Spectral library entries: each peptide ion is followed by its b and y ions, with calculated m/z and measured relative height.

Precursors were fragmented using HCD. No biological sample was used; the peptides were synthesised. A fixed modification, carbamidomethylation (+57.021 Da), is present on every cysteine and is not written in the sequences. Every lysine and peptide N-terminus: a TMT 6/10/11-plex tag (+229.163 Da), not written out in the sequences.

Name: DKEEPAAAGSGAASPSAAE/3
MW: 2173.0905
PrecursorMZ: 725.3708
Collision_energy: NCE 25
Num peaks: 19
148.060 8 y(1)
219.098 14 y(2)
290.135 4 y(3)
474.219 41 y(5)
480.774 2 b(4)^2
561.251 8 y(6)
564.819 3 b(6)^2
600.337 6 b(7)^2
632.289 1 y(7)
635.856 8 b(8)^2
664.367 4 b(9)^2
707.883 6 b(10)^2
736.393 10 b(11)^2
771.912 27 b(12)^2
807.430 58 b(13)^2
850.946 100 b(14)^2
942.989 6 b(16)^2
978.507 7 b(17)^2
1014.026 2 b(18)^2

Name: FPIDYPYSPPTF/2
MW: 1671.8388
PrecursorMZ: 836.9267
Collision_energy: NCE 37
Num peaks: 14
166.086 3 y(1)
267.134 11 y(2)
364.187 30 y(3)
377.239 31 b(1)
461.239 94 y(4)
474.291 5 b(2)
548.271 2 y(5)
587.375 8 b(3)
702.402 100 b(4)
808.388 1 y(7)
865.466 47 b(5)
962.518 8 b(6)
1125.582 11 b(7)
1212.614 8 b(8)

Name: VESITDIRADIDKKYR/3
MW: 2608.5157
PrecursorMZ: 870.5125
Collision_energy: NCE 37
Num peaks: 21
175.119 21 y(1)
329.239 14 b(1)
338.182 2 y(2)
458.281 12 b(2)
526.853 11 y(4)^2
545.313 10 b(3)
572.332 3 b(8)^2
640.908 12 y(6)^2
658.397 6 b(4)
665.364 14 b(10)^2
733.940 2 y(8)^2
759.445 4 b(5)
779.420 16 b(12)^2
811.991 4 y(9)^2
868.533 100 y(10)^2
874.472 67 b(6)
1052.698 18 y(4)
1076.628 4 y(14)^2
1141.149 5 y(15)^2
1218.209 3 b(15)^2
1280.809 6 y(6)

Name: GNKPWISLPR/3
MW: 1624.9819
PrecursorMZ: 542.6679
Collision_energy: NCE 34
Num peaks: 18
175.119 38 y(1)
272.172 24 y(2)
287.192 9 b(1)
379.750 76 b(3)^2
385.256 6 y(3)
401.235 9 b(2)
428.276 6 b(4)^2
472.288 24 y(4)
521.316 56 b(5)^2
577.858 50 b(6)^2
585.372 18 y(5)
613.385 18 y(8)^2
621.374 100 b(7)^2
670.406 6 y(9)^2
677.916 53 b(8)^2
726.442 15 b(9)^2
771.451 6 y(6)
868.504 29 y(7)

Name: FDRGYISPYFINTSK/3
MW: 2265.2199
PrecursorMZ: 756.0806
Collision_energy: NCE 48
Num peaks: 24
324.687 37 b(3)^2
339.703 4 y(4)^2
353.198 24 b(4)^2
376.276 100 y(1)
377.239 30 b(1)
434.729 46 b(5)^2
463.308 88 y(2)
491.271 23 b(6)^2
492.266 76 b(2)
534.787 31 b(7)^2
564.355 48 y(3)
583.314 32 b(8)^2
643.353 3 y(9)^2
648.367 11 b(3)
664.845 12 b(9)^2
678.398 50 y(4)
705.388 8 b(4)
781.427 4 y(11)^2
791.482 12 y(5)
868.451 16 b(5)
938.551 4 y(6)
981.536 8 b(6)
1068.568 8 b(7)
1328.684 4 b(9)

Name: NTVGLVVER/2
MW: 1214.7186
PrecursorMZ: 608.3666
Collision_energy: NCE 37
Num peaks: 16
175.119 100 y(1)
304.162 8 y(2)
344.213 31 b(1)
403.230 9 y(3)
445.261 31 b(2)
502.298 7 y(4)
544.329 20 b(3)
601.351 75 b(4)
615.382 5 y(5)
672.404 23 y(6)
714.435 88 b(5)
771.472 15 y(7)
813.503 53 b(6)
872.520 16 y(8)
912.572 12 b(7)
1041.614 15 b(8)

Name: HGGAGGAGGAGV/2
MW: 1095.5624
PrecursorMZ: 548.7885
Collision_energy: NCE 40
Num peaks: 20
118.086 10 y(1)
175.108 21 y(2)
246.145 3 y(3)
333.680 100 b(6)^2
360.188 2 y(5)
367.229 13 b(1)
369.198 47 b(7)^2
397.709 70 b(8)^2
424.251 4 b(2)
426.220 33 b(9)^2
461.738 1 b(10)^2
481.272 8 b(3)
552.309 10 b(4)
609.331 8 b(5)
666.352 26 b(6)
737.389 9 b(7)
794.411 7 b(8)
851.432 19 b(9)
922.469 4 b(10)
979.491 3 b(11)

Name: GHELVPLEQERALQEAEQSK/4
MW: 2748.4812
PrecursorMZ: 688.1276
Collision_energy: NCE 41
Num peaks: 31
212.629 14 b(2)^2
232.158 3 y(2)^2
277.150 80 b(3)^2
287.192 14 b(1)
333.692 57 b(4)^2
376.276 40 y(1)
383.226 7 b(5)^2
424.251 56 b(2)
431.753 2 b(6)^2
463.308 63 y(2)
553.293 100 b(3)
591.366 31 y(3)
666.377 69 b(4)
694.888 3 y(10)^2
720.409 16 y(4)
759.410 4 y(11)^2
765.446 32 b(5)
791.446 7 y(5)
794.936 3 b(12)^2
823.439 5 y(12)^2
851.478 2 b(13)^2
887.960 7 y(13)^2
915.507 6 b(14)^2
920.489 4 y(6)
944.502 5 y(14)^2
980.029 5 b(15)^2
993.029 20 y(15)^2
1015.547 2 b(16)^2
1048.547 3 y(7)
1080.068 1 b(17)^2
1232.668 2 y(9)